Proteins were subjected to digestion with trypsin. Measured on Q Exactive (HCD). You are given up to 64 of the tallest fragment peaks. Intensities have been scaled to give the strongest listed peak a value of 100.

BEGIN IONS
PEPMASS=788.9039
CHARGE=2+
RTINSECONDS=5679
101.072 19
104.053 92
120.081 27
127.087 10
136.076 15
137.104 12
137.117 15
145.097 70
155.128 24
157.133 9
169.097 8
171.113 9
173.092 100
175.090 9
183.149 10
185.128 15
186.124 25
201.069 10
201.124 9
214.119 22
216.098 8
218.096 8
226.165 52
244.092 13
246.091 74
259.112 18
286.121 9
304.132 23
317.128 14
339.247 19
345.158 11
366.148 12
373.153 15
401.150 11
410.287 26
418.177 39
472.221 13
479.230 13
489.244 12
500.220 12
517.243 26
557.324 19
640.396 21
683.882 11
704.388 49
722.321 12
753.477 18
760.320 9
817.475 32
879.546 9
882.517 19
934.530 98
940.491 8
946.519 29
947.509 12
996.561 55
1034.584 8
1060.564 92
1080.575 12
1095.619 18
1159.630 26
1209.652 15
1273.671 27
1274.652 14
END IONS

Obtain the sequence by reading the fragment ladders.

Precursor: m/z 788.9039; charge: 2+; neutral mass: 1575.793 Da.

y series (read from the C-terminus; start 19.018, water plus a proton):
y1 155.128: +136.110 = K(+8.01)
y2 226.165: +71.037 = A
y3 339.247: +113.082 = L/I
y4 410.287: +71.040 = A
y5 557.324: +147.037 = M(+15.99)
y6 704.388: +147.064 = F
y7 817.475: +113.087 = L/I
y8 946.519: +129.044 = E
y9 1060.564: +114.045 = N
y10 1159.630: +99.066 = V
y11 1273.671: +114.041 = N
Intact peptide (MH+) less the final y ion: 303.13 = a gap that could be M(+15.99) + R

b series read N-terminus first; origin at a proton (1.007):
b2 173.092: +172.085 = a gap that could be A + T
b3 304.132: +131.040 = M
b4 418.177: +114.045 = N
b5 517.243: +99.066 = V

From these steps alone: [172.085]MNVNELFM(ox)ALAK(+8). Read L as L or I.

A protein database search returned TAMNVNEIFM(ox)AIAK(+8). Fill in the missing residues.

172.085: TA, 172.085 by calculation
Its calculated mass is 1575.788 Da, and the precursor gives 1575.793.

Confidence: 99%
Fragment assignments: b2 = 173.09; y9 = 1060.56; imm(M) = 104.05; internal MN = 246.09; a2 = 145.10; y9-CH4SO = 996.56; y2 = 226.17; y6 = 704.39; b4 = 418.18; y7 = 817.48; y8 = 946.52; y11 = 1273.67; imm(F) = 120.08; y10 = 1159.63; y4 = 410.29; b5 = 517.24; internal NV-CO = 186.12; y1 = 155.13; b3 = 304.13; internal NV = 214.12; y6-CH4SO = 640.40; y5 = 557.32; y3 = 339.25; y8-CH4SO = 882.52; y7-CH4SO = 753.48; y1-H2O = 137.12; internal AI = 185.13; internal AMN = 317.13; internal IFM(ox)A = 479.23; internal NE = 244.09; b5-NH3 = 500.22; internal FM(ox)A = 366.15; internal MNV = 345.16; b4-NH3 = 401.15; internal AI-CO = 157.13; b3-H2O = 286.12; internal MN-CO = 218.10; internal NE-CO = 216.10